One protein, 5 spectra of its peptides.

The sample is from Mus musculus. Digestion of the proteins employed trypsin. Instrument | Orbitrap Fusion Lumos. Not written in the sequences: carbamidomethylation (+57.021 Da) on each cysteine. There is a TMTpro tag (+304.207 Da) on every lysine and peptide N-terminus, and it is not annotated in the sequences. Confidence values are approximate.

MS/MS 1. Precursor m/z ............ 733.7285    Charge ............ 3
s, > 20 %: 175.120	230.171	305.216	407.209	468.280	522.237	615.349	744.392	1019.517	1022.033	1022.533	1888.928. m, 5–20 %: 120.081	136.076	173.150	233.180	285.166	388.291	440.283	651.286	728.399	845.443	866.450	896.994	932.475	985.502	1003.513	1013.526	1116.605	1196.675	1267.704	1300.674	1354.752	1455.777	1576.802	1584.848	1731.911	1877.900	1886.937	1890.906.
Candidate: YFETSALKEDMTR (99%)
Peak labels: 120.081 -> imm(F), 136.076 -> imm(Y), 175.120 -> y1, 305.216 -> intact tag, 407.209 -> y3, 440.283 -> a1, 468.280 -> b1, 522.237 -> y4, 615.349 -> b2, 651.286 -> y5, 728.399 -> y10(2+), 744.392 -> b3, 845.443 -> b4, 866.450 -> y12(2+), 896.994 -> b10(2+), 932.475 -> b5, 985.502 -> b6-H2O, 1003.513 -> b6, 1116.605 -> b7, 1196.675 -> y7, 1267.704 -> y8, 1354.752 -> y9, 1455.777 -> y10, 1584.848 -> y11, 1731.911 -> y12

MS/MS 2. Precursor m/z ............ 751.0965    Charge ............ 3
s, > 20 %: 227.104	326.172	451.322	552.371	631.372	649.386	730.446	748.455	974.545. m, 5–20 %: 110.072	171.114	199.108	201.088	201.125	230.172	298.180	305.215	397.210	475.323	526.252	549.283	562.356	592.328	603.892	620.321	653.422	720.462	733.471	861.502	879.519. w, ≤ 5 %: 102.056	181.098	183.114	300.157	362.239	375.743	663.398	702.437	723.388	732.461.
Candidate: GLSSVPEVAEVEPTTK (99%)
Peak labels: 102.056 -> imm(E), 171.114 -> int(VA), 181.098 -> int(PT-H2O), 183.114 -> int(LS-H2O), 199.108 -> int(PT), 201.088 -> int(AE), 201.125 -> int(LS), 227.104 -> int(PE), 300.157 -> int(EVA), 305.215 -> intact tag, 326.172 -> int(VPE), 362.239 -> b1, 375.743 -> y4(2+), 397.210 -> int(PEVA), 451.322 -> y1, 475.323 -> b2, 526.252 -> int(PEVAE), 552.371 -> y2, 562.356 -> b3, 631.372 -> b4-H2O, 649.386 -> b4, 653.422 -> y3, 720.462 -> a5, 730.446 -> b5-H2O, 732.461 -> y4-H2O, 748.455 -> b5, 861.502 -> y5-H2O, 879.519 -> y5, 974.545 -> b7

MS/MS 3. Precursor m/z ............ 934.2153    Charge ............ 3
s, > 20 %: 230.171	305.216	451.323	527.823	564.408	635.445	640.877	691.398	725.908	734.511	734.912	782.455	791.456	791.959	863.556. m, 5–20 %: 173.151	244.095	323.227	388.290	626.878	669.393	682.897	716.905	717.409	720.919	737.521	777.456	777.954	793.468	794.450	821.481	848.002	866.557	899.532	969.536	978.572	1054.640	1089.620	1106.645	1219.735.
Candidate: KETSPETSLIQDEVALK (99%)
Peak labels: 244.095 -> int(QD), 305.216 -> intact tag, 451.323 -> y1, 527.823 -> b4(2+), 564.408 -> y2, 635.445 -> y3, 640.877 -> b6(2+), 691.398 -> b7(2+), 725.908 -> b8-H2O(2+), 734.511 -> y4, 734.912 -> b8(2+), 737.521 -> b1, 782.455 -> b9-H2O(2+), 791.456 -> b9(2+), 791.959 -> b9(2+) 13C, 848.002 -> b10(2+), 863.556 -> y5, 866.557 -> b2, 969.536 -> b12(2+), 978.572 -> y6, 1054.640 -> b4, 1089.620 -> y7-NH3, 1106.645 -> y7, 1219.735 -> y8

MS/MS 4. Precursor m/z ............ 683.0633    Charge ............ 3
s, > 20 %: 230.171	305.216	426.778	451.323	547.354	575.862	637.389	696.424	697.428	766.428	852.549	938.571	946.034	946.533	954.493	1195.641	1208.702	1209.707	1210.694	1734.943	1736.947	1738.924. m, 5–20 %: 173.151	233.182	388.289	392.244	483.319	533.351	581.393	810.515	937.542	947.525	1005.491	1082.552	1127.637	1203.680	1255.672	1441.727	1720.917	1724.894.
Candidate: KDLQGMEGEK (99%)
Peak labels: 305.216 -> intact tag, 426.778 -> b2(2+), 451.323 -> y1, 483.319 -> b3(2+), 547.354 -> b4(2+), 575.862 -> b5(2+), 637.389 -> y3, 766.428 -> y4, 852.549 -> b2, 954.493 -> y6, 1082.552 -> y7, 1195.641 -> y8

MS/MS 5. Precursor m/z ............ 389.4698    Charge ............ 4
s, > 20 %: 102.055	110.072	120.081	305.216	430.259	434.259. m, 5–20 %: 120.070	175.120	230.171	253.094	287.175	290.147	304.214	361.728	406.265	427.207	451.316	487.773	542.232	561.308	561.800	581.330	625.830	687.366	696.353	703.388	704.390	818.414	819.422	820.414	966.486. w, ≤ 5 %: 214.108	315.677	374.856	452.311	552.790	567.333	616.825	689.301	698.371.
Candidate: EFDHDRK (99%)
Peak labels: 102.055 -> imm(E), 110.072 -> imm(H), 120.081 -> imm(F), 253.094 -> int(DH), 287.175 -> y4(3+), 304.214 -> y2(2+), 305.216 -> intact tag, 361.728 -> y3(2+), 406.265 -> a1, 430.259 -> y4(2+), 434.259 -> b1, 451.316 -> y1, 487.773 -> y5(2+), 552.790 -> y6-NH3(2+), 561.308 -> y6(2+), 581.330 -> b2, 696.353 -> b3

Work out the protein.
Microtubule-associated protein 2 (Map2, P20357).